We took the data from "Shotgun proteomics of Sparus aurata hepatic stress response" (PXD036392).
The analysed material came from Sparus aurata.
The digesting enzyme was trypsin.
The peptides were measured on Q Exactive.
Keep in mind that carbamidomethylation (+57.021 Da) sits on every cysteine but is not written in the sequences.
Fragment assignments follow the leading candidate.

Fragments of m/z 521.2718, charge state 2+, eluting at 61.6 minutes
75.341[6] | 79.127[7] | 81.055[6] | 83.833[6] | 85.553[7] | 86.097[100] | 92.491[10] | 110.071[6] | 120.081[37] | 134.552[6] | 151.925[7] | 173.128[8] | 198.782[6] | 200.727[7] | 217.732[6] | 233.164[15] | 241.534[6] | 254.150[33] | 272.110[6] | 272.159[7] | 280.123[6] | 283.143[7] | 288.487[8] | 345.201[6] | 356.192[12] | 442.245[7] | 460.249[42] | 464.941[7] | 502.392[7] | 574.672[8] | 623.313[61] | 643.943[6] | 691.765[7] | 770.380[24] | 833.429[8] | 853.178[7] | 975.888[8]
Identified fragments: 460.249 is y4 | 623.313 is y5 +Y | 770.380 is y6 +F | 272.159 is b3 +ASL | 356.192 is y3-NH3 | 254.150 is b3-H2O | 86.097 is L/I immonium | 120.081 is F immonium
Peptide: ASLFYSPTR [almost certain, 99%]
PTMs: none
Formula: C48H72N12O14
Calculated monoisotopic mass: 1040.5291 Da
Share of listed intensity explained: 60%
Bond coverage: 3 of 8
Protein match: Fetuin B (LOC115591718, A0A671VS13)
Taxon: Sparus aurata
Measured neutral mass: 1040.529 Da